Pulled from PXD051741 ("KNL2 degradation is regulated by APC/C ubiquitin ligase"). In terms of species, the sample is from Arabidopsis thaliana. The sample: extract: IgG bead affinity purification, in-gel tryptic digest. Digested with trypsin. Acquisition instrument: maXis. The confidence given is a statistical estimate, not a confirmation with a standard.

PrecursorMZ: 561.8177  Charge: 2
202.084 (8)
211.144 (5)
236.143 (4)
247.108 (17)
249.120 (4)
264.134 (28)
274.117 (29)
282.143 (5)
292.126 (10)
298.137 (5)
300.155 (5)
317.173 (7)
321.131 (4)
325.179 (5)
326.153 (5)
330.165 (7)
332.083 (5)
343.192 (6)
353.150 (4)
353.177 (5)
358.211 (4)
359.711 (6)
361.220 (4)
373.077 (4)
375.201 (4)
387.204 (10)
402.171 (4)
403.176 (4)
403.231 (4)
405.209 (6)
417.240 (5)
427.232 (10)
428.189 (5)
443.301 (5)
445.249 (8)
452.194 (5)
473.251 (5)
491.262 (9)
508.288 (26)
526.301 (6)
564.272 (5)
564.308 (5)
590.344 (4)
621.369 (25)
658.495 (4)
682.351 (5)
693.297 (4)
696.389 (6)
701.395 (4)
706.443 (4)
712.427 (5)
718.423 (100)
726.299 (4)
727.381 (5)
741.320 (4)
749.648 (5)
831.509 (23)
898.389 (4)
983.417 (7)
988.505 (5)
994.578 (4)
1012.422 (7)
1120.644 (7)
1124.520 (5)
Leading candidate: QYLPIFSVR [99%]
Modifications: none; Theoretical neutral mass: 1121.6233 Da; Error: -2.2 ppm; Share of listed intensity explained: 53%; Residues the ladder does not order: S7-R9
Assignments: {"211.144": "int(LP)", "264.134": "a2", "274.117": "b2-H2O", "292.126": "b2", "358.211": "int(PIF)", "359.711": "y6(2+)", "361.220": "y3", "387.204": "b3-H2O", "405.209": "b3", "491.262": "y4-NH3", "508.288": "y4", "621.369": "y5", "701.395": "y6-NH3", "718.423": "y6", "831.509": "y7", "994.578": "y8"}